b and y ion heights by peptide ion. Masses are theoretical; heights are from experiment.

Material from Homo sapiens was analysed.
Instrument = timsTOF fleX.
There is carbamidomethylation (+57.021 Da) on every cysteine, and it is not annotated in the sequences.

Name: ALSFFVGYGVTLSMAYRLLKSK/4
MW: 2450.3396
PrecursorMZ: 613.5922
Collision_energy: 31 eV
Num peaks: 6
865.49 758 y15^2
894.00 370 y16^2
942.47 467 b9
943.53 822 y17^2
978.61 467 y8
1017.07 999 y18^2

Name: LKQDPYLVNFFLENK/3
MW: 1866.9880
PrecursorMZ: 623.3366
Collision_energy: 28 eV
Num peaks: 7
858.47 839 b7
861.45 749 b14^2
877.96 767 y14^2
911.46 999 y7
957.54 214 b8
1010.53 285 y8
1071.58 874 b9

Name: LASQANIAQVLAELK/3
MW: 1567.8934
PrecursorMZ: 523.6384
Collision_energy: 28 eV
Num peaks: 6
698.38 470 b7
769.42 999 b8
800.49 764 y7
871.52 940 y8
897.48 215 b9
996.55 725 b10

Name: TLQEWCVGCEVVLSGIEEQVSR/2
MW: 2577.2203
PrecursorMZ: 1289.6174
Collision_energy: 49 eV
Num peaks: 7
818.35 999 b6
917.42 756 b7
917.47 526 y8
1004.50 580 y9
1117.58 661 y10
1134.47 338 b9
1216.65 540 y11

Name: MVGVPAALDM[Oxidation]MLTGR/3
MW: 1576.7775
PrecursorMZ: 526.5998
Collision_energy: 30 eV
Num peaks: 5
839.38 596 y7
952.46 999 y8
1001.48 442 b10
1023.50 922 y9
1094.53 941 y10

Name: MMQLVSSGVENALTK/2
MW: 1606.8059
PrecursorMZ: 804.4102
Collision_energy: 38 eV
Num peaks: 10
690.33 30 b6
774.44 131 y7
777.36 138 b7
831.46 115 y8
834.38 96 b8
918.49 129 y9
933.45 99 b9
1005.52 999 y10
1062.50 60 b10
1104.59 53 y11

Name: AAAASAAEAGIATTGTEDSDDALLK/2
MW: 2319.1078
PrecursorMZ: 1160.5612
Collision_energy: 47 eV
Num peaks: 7
714.34 435 b9
884.45 999 b11
955.48 658 b12
1005.47 247 y9
1056.53 270 b13
1106.52 118 y10
1163.54 517 y11

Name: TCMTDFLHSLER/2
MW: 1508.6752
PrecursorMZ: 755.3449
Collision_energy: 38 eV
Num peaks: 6
901.49 786 y7
1006.41 999 b8
1016.52 638 y8
1093.44 765 b9
1117.56 808 y9
1248.60 850 y10

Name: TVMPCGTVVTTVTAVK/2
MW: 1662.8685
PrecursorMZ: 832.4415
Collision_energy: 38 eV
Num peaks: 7
589.25 999 b5
846.38 290 b8
917.57 116 y9
945.45 476 b9
1018.61 779 y10
1046.50 128 b10
1075.64 325 y11